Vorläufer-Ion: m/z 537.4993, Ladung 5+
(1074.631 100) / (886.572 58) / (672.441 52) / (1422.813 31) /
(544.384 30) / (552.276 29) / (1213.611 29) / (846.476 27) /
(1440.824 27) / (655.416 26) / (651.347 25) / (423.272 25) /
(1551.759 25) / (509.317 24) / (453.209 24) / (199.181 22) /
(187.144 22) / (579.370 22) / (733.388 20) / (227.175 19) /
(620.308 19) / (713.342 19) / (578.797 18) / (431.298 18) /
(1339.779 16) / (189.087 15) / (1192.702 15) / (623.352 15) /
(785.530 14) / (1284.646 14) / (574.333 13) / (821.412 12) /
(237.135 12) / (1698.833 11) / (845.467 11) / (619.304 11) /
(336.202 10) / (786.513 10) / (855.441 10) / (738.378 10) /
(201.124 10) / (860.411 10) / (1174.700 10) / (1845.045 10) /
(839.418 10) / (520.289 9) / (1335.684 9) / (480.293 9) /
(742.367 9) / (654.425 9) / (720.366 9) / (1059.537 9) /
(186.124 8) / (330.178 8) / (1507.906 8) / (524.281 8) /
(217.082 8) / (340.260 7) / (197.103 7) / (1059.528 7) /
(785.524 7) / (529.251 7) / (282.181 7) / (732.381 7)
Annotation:
| m/z | ion |
|---|---|
| 431.298 | y3+ +K[Carbamidomethyl]VK |
| 544.384 | y4+ +L |
| 672.441 | y5+ +Q |
| 785.524 | y6+ +I |
| 886.572 | y7+ +T |
| 1845.045 | y16+ |
| 217.082 | b2+ +SE |
| 453.209 | b4+ +VH |
| 552.276 | b5+ +V |
| 651.347 | b6+ +V |
| 738.378 | b7+ +S |
| 839.418 | b8+ +T |
| 1551.759 | b15+ |
| 1698.833 | b16+ +F |
| 655.416 | y5-NH3+ |
| 720.366 | b7-H2O+ |
| 821.412 | b8-H2O+ |
| 189.087 | a2+ |
| 524.281 | a5+ |
| 623.352 | a6+ |
| 336.202 | int(VHV) |
Best candidate: SEVHVVSTPTKDAAEFVTIQLK[Carbamidomethyl]VK
Confidence: 0.65
Could also be: SEVHVVSTPTKDAAEFVTIQLKVK[Carbamidomethyl] (0.10)
The doubt is over which residue is modified.

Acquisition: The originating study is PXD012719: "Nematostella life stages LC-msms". Sample from Nematostella vectensis. The enzyme used for digestion was trypsin. The mass spectrometer used for acquisition was Q Exactive. Processing: isotope clusters collapsed and converted to charge 1; other peaks left as measured.